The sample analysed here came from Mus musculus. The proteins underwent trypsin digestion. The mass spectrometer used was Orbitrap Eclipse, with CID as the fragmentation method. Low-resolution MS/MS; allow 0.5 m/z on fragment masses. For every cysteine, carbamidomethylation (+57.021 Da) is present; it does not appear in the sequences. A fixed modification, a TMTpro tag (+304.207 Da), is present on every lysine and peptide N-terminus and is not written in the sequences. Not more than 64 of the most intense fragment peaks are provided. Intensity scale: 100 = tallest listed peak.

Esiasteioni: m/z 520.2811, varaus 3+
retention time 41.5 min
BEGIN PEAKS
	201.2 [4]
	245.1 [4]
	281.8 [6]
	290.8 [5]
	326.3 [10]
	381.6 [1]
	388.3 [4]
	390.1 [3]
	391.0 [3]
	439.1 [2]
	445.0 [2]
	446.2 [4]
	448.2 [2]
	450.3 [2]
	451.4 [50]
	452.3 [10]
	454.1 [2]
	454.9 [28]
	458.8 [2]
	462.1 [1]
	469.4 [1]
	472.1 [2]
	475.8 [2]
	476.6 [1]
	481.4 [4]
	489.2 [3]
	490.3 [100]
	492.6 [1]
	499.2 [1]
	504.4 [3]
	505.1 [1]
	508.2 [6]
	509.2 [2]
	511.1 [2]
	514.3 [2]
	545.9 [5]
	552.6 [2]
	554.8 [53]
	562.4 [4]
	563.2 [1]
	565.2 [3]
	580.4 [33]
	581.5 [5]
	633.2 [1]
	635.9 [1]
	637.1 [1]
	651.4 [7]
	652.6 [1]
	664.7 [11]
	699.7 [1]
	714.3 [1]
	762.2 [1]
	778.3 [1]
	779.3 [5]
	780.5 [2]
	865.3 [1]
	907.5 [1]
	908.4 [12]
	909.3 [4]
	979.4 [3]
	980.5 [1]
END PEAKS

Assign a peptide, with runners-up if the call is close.
#1 MEVDEAEK [secure, 99%]

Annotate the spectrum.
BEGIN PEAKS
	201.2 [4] unassigned
	245.1 [4] unassigned
	281.8 [6] unassigned
	290.8 [5] y2++
	326.3 [10] y3++
	381.6 [1] unassigned
	388.3 [4] unassigned
	390.1 [3] b4++
	391.0 [3] unassigned
	439.1 [2] unassigned
	445.0 [2] unassigned
	446.2 [4] unassigned
	448.2 [2] y5++
	450.3 [2] unassigned
	451.4 [50] y1+
	452.3 [10] y1+ isotope
	454.1 [2] unassigned
	454.9 [28] b5++
	458.8 [2] unassigned
	462.1 [1] unassigned
	469.4 [1] unassigned
	472.1 [2] unassigned
	475.8 [2] unassigned
	476.6 [1] unassigned
	481.4 [4] b6-H2O++
	489.2 [3] unassigned
	490.3 [100] b6++
	492.6 [1] unassigned
	499.2 [1] unassigned
	504.4 [3] unassigned
	505.1 [1] unassigned
	508.2 [6] unassigned
	509.2 [2] unassigned
	511.1 [2] unassigned
	514.3 [2] unassigned
	545.9 [5] b7-H2O++
	552.6 [2] unassigned
	554.8 [53] b7++
	562.4 [4] unassigned
	563.2 [1] unassigned
	565.2 [3] b2+
	580.4 [33] y2+
	581.5 [5] y2+ isotope
	633.2 [1] unassigned
	635.9 [1] unassigned
	637.1 [1] unassigned
	651.4 [7] y3+
	652.6 [1] unassigned
	664.7 [11] unassigned
	699.7 [1] unassigned
	714.3 [1] unassigned
	762.2 [1] unassigned
	778.3 [1] unassigned
	779.3 [5] b4+
	780.5 [2] unassigned
	865.3 [1] unassigned
	907.5 [1] unassigned
	908.4 [12] b5+
	909.3 [4] b5+ isotope
	979.4 [3] b6+
	980.5 [1] b6+ isotope
END PEAKS